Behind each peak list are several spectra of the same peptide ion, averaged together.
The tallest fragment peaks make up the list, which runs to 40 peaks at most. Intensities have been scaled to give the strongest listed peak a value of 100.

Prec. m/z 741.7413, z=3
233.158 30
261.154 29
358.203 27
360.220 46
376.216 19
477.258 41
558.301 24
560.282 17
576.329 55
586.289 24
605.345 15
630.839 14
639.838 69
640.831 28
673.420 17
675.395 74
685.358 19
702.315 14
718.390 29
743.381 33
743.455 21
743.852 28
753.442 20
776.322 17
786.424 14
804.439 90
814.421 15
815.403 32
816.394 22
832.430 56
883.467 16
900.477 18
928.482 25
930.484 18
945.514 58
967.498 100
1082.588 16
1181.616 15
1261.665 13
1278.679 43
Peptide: LFVMINNLPTIYEVVTGTAK (99%)
PTMs: none
Matched peaks: {"a2": 233.158, "b2": 261.154, "y4-H2O": 358.203, "b3": 360.220, "y4": 376.216, "y5": 477.258, "y6": 576.329, "y12-H2O 2+": 630.839, "y12 2+": 639.838, "y7": 675.395, "b6": 718.390, "y8-H2O": 786.424, "y8": 804.439, "b7-H2O": 814.421, "b7-NH3": 815.403, "b7-NH3 M+1": 816.394, "b7": 832.430, "b8-NH3": 928.482, "b8": 945.514, "y9": 967.498, "y11": 1181.616, "y12-NH3": 1261.665, "y12": 1278.679}

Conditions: Source species: Zea mays. Fragment ions were generated by CID.